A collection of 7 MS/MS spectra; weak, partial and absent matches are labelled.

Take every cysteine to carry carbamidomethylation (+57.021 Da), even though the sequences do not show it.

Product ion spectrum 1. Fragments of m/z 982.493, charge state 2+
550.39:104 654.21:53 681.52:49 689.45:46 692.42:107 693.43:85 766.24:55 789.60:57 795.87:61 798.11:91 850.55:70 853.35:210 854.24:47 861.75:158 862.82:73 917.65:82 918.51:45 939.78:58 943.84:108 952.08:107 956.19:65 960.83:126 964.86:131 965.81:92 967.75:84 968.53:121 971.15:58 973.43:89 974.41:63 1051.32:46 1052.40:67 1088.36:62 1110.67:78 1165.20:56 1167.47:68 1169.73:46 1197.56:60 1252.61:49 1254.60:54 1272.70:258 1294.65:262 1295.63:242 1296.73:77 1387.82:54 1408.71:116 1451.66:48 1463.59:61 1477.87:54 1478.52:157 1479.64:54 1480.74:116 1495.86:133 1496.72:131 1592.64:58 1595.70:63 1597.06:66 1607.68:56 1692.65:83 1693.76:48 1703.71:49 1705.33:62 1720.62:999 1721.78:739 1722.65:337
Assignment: IQQVSNPSGTVSSGGLGEPK with a sodium ion in place of a proton (+21.982 Da); the site is not settled
Confidence: highly likely, 90%
Source protein: Glucoamylase (M408DRAFT_328496, A0A0C2WVD7); Location: 170-189; Taxon: Serendipita vermifera
Matched peaks:
1720.62 b18
1721.78 b18 isotope
1294.65 y14
1295.63 y14 isotope
853.35 y9
861.75 y18(2+)
1478.52 y16-17
1495.86 y16 or b16-17
1408.71 y15
798.11 y17(2+)
973.43 parent-18(2+)
1110.67 y12
1197.56 y13
766.24 y8
1479.64 y16-17 isotope
1703.71 b18-17

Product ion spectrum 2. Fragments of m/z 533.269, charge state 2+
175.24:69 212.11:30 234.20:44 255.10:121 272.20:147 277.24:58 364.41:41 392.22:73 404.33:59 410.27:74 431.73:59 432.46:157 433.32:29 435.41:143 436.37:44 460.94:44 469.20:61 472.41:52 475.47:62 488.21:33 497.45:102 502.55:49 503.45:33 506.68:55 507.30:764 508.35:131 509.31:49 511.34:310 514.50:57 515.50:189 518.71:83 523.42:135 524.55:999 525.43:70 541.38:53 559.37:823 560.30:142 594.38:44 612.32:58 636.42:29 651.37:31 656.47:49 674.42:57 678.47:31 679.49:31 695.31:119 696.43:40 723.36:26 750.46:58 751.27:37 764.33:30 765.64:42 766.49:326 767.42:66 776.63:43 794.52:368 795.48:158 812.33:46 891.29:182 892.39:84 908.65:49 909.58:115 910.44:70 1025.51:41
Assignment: unknown

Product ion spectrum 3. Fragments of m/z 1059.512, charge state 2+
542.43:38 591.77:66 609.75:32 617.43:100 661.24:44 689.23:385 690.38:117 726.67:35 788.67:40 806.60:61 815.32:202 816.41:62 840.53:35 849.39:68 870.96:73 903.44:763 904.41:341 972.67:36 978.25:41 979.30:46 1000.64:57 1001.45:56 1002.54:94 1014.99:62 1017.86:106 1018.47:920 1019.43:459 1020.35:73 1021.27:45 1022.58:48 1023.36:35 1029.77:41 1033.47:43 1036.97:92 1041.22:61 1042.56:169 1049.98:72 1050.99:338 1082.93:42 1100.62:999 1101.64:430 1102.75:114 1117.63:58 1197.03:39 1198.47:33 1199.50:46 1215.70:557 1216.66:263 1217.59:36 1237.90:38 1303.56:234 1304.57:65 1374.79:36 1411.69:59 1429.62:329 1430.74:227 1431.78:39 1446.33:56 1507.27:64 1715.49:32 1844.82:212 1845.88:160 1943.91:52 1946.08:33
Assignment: FYKLDVDDVGEAAQAAEVR and a sodium ion in place of a proton (+21.982 Da), position not fixed by the fragments
Confidence: highly likely, 90%
Source protein: Thioredoxin domain-containing protein (M408DRAFT_327158, A0A0C3BJQ6); Location: 10-28; Taxon: Serendipita vermifera
Matched peaks:
1100.62 y11
1018.47 b8
903.44 b7
1215.70 y12
1019.43 b8 isotope
1101.64 y11 isotope
689.23 b5
904.41 b7 isotope
1429.62 y14
1216.66 y12 isotope
1303.56 b11
1430.74 y14 isotope
1844.82 b17
815.32 y8
1845.88 b17 isotope
690.38 b5 isotope
1304.57 b11 isotope
816.41 y8 isotope
1411.69 y14-18
1117.63 b9
1943.91 b18
661.24 a5
1374.79 b12
840.53 y16(2+)
1198.47 y12-17

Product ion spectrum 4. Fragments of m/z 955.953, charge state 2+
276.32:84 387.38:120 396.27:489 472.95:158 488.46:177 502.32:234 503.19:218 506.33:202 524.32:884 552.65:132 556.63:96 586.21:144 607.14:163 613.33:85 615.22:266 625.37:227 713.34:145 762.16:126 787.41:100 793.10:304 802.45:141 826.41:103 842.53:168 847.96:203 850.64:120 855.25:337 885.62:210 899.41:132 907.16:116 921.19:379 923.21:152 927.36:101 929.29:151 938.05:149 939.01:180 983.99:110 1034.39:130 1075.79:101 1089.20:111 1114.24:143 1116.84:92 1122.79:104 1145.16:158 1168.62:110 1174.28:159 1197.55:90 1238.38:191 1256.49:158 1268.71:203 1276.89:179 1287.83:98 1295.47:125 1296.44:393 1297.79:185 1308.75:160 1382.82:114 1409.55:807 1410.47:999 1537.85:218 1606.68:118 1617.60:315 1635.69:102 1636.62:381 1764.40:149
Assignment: no reliable match

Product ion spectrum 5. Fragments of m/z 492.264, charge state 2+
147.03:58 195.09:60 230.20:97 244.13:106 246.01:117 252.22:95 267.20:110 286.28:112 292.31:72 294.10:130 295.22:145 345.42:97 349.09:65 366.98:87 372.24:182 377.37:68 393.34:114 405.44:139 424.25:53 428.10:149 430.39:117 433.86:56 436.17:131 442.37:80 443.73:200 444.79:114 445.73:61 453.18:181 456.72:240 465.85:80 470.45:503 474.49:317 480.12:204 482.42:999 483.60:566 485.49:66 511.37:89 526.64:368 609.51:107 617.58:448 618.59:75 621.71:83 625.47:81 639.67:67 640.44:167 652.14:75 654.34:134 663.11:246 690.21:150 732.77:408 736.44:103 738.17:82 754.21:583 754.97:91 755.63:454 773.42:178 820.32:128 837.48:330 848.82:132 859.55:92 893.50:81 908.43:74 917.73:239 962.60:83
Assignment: TQDLPLFK, carrying a sodium ion in place of a proton (+21.982 Da) at an undetermined site
Confidence: highly likely, 90%
Source protein: Phosphatidylinositol-specific phospholipase C X domain-containing protein (M408DRAFT_331671, A0A0C2X5Z1); Location: 33-40; Taxon: Serendipita vermifera
Matched peaks:
754.21 y6
617.58 y5
837.48 b7
480.12 b4
690.21 b6
294.10 y2
820.32 b7-17
230.20 b2
366.98 b3
618.59 y5 isotope
349.09 b3-18
147.03 y1

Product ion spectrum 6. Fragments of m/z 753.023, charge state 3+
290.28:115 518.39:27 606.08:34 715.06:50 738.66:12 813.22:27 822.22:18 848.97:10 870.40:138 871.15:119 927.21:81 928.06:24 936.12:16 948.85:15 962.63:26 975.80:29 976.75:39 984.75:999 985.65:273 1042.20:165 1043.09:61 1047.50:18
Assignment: DVTGVTPNTFRPPYGDIDDR, carrying a sodium ion in place of a proton (+21.982 Da) at an undetermined site
Confidence: about even, 40%
Close rivals: other (about even, 60%)
Matched peaks:
984.75 b18(2+)
1042.20 b19(2+)
870.40 b16(2+)
290.28 y2
927.21 b17(2+)
606.08 b11(2+)
975.80 b18-18(2+)
813.22 b15(2+)
518.39 y4
1047.50 y9

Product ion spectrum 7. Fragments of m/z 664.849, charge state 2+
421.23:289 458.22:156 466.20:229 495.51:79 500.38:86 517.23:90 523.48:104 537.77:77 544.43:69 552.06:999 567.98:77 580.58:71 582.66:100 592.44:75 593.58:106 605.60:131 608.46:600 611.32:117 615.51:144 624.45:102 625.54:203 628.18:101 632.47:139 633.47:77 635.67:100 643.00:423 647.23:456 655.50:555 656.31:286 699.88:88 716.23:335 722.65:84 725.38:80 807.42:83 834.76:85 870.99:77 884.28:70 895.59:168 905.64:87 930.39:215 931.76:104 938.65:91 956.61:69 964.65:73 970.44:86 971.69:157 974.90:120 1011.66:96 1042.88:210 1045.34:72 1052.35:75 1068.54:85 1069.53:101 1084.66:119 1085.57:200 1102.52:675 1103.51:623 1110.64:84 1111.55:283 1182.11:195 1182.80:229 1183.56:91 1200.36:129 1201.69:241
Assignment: IIGDTLAQYNAK with a sodium ion in place of a proton (+21.982 Da) (unlocalised)
Confidence: highly likely, 90%
Source protein: Carbohydrate esterase family 4 protein (M408DRAFT_333574, A0A0C3AMK7); Location: 55-66; Taxon: Serendipita vermifera
Matched peaks:
552.06 y10(2+)
1102.52 y10
608.46 y11(2+)
655.50 parent-18(2+)
421.23 b4
1111.55 b10
523.48 y9(2+)
807.42 y7

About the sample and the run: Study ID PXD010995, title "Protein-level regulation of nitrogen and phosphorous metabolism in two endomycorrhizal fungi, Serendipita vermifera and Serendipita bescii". The sample is from Serendipita vermifera MAFF 305830. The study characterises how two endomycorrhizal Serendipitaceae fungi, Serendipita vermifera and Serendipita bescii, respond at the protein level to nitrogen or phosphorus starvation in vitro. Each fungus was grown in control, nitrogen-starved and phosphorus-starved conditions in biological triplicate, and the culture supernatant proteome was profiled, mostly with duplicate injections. Enzyme: trypsin. MS2 resolution: low (0.5 m/z tolerance).